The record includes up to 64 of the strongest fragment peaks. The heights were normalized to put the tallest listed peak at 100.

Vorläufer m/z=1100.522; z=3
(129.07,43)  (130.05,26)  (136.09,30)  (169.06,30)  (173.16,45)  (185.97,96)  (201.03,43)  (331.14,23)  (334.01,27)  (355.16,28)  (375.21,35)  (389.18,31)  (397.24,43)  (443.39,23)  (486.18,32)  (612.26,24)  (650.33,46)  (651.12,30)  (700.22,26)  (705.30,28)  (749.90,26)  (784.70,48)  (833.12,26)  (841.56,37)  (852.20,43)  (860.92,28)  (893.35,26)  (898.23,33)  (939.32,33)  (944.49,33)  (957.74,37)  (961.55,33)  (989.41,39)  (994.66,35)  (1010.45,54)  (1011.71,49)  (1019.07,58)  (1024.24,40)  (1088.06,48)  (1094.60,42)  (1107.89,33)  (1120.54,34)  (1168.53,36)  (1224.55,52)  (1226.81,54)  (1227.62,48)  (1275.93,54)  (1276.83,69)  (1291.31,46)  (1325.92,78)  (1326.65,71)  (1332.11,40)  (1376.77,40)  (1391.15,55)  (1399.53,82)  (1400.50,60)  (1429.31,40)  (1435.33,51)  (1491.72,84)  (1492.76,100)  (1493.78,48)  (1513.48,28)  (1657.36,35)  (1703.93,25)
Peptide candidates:
1. ANMDAFVVDNFVNNEKPAVTLASNFTDAER (90%)
Modifications: none
Theoretical neutral mass: 3298.5565 Da
Intensity explained: 30%
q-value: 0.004
Precursor neutral mass: 3298.544 Da
Order not fixed by the main ion series: A1-N2, M3-A5, D9-K16, P17-L21, S23-D27, A28-R30
Assigned peaks:
ion	m/z
b2-NH3	169.06
b2	185.97
y3	375.21
b5-NH3	486.18
b6	650.33
y8	939.32
b18 2+ or y18 2+	989.41
y9	1010.45
precursor-H2O 3+	1094.60
y11 or b11	1224.55
y22 2+	1226.81
y23 2+	1275.93
y24 2+	1325.92
y25 2+	1399.53
y14	1491.72

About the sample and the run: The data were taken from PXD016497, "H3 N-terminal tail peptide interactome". The sample was sourced from Xenopus laevis. Sample details: material: egg extract; extract: biotinylated H3.3 N-terminal tail peptide pull-down, streptavidin beads. For digestion, trypsin was used. Acquired on Orbitrap Fusion with HCD. MS2 resolution: low (0.5 m/z tolerance).